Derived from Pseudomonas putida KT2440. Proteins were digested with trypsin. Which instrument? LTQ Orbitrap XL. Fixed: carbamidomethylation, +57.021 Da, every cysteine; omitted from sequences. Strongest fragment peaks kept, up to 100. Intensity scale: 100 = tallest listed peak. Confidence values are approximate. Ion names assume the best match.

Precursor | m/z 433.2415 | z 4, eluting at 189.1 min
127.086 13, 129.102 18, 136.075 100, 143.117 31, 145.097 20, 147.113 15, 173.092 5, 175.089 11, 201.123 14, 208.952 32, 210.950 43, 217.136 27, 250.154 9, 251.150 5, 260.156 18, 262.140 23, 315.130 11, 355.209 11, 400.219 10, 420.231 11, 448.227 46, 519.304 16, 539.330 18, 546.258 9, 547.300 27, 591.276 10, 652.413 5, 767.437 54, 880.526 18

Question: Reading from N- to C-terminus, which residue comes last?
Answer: Lysine, K.

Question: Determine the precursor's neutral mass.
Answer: Neutral mass: 1728.937 Da; formula: (m/z − 1.00728) × 4.

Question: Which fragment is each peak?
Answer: 147.113 (y1) | 355.209 (y3) | 539.330 (y5) | 652.413 (y6) | 767.437 (y7) | 880.526 (y8) | 448.227 (b4) | 547.300 (b5) | 129.102 (y1-H2O) | 201.123 (y2-NH3) | 519.304 (a5) | 145.097 (TA-CO internal) | 173.092 (TA internal) | 251.150 (LH internal) | 136.075 (Imm-Y)

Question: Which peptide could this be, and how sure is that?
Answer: GRYAVTAMLDLALHAK
Assignment confidence: high, 99%

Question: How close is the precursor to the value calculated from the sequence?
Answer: The expected m/z is 433.2409, making the error +1.4 ppm.

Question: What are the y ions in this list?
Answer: y1, y3, y5, y6, y7 and y8.

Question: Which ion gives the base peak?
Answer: That peak, m/z 136.075, is Imm-Y: the immonium ion of tyrosine.

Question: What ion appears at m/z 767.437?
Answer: Peak m/z 767.437 -> y7: the last 7 residues (DLALHAK), charge 1+.